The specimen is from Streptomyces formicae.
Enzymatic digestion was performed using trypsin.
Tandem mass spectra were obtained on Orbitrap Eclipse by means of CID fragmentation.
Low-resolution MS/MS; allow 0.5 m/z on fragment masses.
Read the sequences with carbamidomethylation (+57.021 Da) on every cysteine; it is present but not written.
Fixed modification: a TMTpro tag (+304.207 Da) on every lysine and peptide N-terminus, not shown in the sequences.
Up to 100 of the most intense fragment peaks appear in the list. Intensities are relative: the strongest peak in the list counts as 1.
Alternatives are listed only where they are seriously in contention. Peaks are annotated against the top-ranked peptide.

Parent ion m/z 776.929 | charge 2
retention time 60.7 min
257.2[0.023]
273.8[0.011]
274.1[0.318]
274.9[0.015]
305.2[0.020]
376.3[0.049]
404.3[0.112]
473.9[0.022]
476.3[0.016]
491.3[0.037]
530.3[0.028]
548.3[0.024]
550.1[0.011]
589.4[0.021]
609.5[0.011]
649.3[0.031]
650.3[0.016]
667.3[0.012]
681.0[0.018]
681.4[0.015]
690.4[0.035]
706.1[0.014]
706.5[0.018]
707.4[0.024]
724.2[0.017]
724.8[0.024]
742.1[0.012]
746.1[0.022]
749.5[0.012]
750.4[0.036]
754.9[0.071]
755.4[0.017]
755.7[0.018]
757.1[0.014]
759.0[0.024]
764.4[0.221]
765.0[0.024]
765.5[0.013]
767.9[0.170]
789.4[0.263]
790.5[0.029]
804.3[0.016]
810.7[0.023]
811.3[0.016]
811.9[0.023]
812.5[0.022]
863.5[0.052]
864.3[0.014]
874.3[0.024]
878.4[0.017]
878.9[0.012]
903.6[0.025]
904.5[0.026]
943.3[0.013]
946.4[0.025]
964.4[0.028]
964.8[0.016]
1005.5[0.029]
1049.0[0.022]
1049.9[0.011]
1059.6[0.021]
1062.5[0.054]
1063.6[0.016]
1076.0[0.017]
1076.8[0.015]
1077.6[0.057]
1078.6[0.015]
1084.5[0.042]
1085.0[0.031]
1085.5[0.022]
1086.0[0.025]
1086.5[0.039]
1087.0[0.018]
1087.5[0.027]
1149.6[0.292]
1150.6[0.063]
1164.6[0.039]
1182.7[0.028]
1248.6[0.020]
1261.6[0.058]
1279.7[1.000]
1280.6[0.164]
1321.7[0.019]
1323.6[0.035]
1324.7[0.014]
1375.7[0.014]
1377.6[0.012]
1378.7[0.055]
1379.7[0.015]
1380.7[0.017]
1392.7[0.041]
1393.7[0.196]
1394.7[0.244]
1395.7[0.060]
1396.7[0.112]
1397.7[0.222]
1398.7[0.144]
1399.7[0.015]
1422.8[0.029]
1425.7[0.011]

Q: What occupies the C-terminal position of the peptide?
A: The residue is arginine (R).

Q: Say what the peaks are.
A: 274.1 is y2, 589.4 is y5, 690.4 is y6, 789.4 is y7, 904.5 is y8, 1005.5 is y9, 1062.5 is y10, 1149.6 is y11, 404.3 is b1, 491.3 is b2, 548.3 is b3, 649.3 is b4, 764.4 is b5, 863.5 is b6, 964.4 is b7, 1077.6 is b8, 1164.6 is b9, 1279.7 is b10, 1378.7 is b11, 257.2 is y2-NH3, 530.3 is b3-H2O, 1059.6 is b8-H2O, 1261.6 is b10-H2O, 376.3 is a1, 767.9 is p-H2O++, 650.3 is b4 iso1, 790.5 is y7 iso1, 864.3 is b6 iso1, 1063.6 is y10 iso1, 1078.6 is b8 iso1, 1150.6 is y11 iso1, 1280.6 is b10 iso1, 1379.7 is b11 iso1

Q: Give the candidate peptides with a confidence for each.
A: VSGTDVTLSDVR
Certainty: 99%

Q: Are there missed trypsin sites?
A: Zero.

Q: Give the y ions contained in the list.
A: y2, y5, y6, y7, y8, y9, y10 and y11.